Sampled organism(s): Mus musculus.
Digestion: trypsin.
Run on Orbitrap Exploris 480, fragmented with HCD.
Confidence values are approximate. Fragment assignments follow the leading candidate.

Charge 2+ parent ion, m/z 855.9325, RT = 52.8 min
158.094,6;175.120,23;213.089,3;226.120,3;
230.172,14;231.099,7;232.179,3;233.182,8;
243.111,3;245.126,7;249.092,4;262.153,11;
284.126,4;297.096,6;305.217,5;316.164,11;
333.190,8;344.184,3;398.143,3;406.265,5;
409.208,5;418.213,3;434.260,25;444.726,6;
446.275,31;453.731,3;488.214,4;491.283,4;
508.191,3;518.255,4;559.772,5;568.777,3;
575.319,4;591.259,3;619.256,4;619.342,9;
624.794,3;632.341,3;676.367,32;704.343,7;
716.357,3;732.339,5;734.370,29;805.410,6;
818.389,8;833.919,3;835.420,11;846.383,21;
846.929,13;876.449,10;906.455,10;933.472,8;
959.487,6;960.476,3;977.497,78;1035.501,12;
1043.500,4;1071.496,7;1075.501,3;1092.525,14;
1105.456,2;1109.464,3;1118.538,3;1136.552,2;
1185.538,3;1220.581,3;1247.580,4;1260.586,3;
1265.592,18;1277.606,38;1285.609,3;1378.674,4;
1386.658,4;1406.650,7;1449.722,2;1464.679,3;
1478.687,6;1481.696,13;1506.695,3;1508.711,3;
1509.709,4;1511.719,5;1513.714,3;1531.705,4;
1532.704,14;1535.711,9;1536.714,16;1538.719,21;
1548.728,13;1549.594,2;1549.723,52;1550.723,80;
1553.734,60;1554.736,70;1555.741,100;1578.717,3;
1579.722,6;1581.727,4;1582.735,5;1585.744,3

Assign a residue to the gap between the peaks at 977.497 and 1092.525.
Difference 115.028, in line with aspartate (D) (residue mass 115.027).

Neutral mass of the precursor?
The m/z less the proton mass (1.00728), all multiplied by 2, is 1709.850 Da.

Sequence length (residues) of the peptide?
A total of 13 residues.

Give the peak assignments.
y9 at 977.497 | y12 at 1277.606 | y6 at 676.367 | y4 at 446.275 | b4 at 734.370 | b1 at 434.260 | y1 at 175.120 | b9 at 1265.592 | y10 at 1092.525 | p-18^2 at 846.929 | b7 at 1035.501 | b5 at 835.420 | y3-17 at 316.164 | y2 at 262.153 | y8 at 876.449 | b6 at 906.455 | b3 at 619.342 | y3 at 333.190 | b5-17 at 818.389 | y2-17 at 245.126 | internal ET at 231.099 | y9-18 at 959.487 | y1-17 at 158.094 | y7 at 805.410 | cleaved tag at 305.217 | a1 at 406.265 | b10 at 1378.674 | b9-18 at 1247.580 | y5 at 575.319 | b2 at 491.283 | y11 at 1220.581 | internal ET-18 at 213.089 | b8-18 at 1118.538 | y10-17 at 1075.501 | y12-17 at 1260.586 | internal TEI at 344.184 | y9-17 at 960.476 | b4-18 at 716.357 | b11 at 1449.722 | b8 at 1136.552

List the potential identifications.
[TMTpro]-EGQDTAETEIASR (confidence 0.99)